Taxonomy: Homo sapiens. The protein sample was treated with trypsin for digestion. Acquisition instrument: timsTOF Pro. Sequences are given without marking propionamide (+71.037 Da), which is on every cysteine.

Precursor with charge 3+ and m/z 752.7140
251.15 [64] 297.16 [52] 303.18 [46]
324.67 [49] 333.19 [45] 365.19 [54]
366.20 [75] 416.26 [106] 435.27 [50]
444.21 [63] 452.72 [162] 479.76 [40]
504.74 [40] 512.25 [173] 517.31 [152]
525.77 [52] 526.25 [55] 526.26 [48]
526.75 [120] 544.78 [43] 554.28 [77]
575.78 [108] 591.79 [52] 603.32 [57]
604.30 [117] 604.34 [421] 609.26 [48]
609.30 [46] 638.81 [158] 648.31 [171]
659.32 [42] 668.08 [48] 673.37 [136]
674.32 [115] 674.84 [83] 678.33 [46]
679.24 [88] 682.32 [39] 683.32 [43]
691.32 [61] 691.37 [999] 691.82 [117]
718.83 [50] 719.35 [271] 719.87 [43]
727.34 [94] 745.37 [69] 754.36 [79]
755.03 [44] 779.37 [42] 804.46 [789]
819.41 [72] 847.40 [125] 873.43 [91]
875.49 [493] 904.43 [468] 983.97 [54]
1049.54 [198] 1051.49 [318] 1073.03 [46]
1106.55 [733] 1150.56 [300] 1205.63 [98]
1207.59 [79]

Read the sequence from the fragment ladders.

The neutral mass of the precursor (m/z 752.7140, 3+) is 2255.120 Da.

Reading the y ions from the C-terminus, with water plus a proton (19.018) as the start:
y 416.26: +397.24 = an unresolved gap
y 517.31: +101.05 = T
y 604.34: +87.03 = S
y 691.37: +87.03 = S
y 804.46: +113.09 = L/I
y 875.49: +71.03 = A
y 1049.54: +174.05 = C(+71.04)
y 1106.55: +57.01 = G
y 1205.63: +99.08 = V
From: last y ion; to: whole peptide (MH+); difference: 1050.50 = an unresolved gap

b ladder, read from the N-terminal end, beginning with a proton (1.007):
b2 251.15: +250.14 = a mass that would fit H + L/I
b3 365.19: +114.04 = N
b 648.31: +283.12 = a mass that would fit P + W
b 719.35: +71.04 = A
b 847.40: +128.05 = Q
b 904.43: +57.03 = G
b 1051.49: +147.06 = F
b 1150.56: +99.07 = V
b 1207.59: +57.03 = G

Result: <gap 250.14>N<gap 283.12>AQGFVGCALSST<gap 397.24>, incomplete where a mass is shown. Leu and Ile weigh the same, so both are written L.

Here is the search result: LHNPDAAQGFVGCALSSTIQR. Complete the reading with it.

250.14: LH, 250.143 by calculation
283.12: PDA, 283.117 by calculation
397.24: IQR, 397.244 by calculation
The whole peptide comes to 2255.112 Da, against 2255.120 measured.

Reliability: 0.99
Ion assignments: 251.15 b2; 365.19 b3; 416.26 y3; 444.21 b9-NH3 2+; 452.72 b9 2+; 517.31 y4; 526.25 b10 2+; 544.78 y10-H2O 2+; 575.78 b11 2+; 603.32 y11 2+; 604.30 b12 2+; 604.34 y5; 648.31 b6; 673.37 y6-H2O; 682.32 b13-H2O 2+; 691.32 b13 2+; 691.37 y6; 719.35 b7; 804.46 y7; 819.41 a8; 847.40 b8; 875.49 y8; 904.43 b9; 1049.54 y9; 1051.49 b10; 1106.55 y10; 1150.56 b11; 1205.63 y11; 1207.59 b12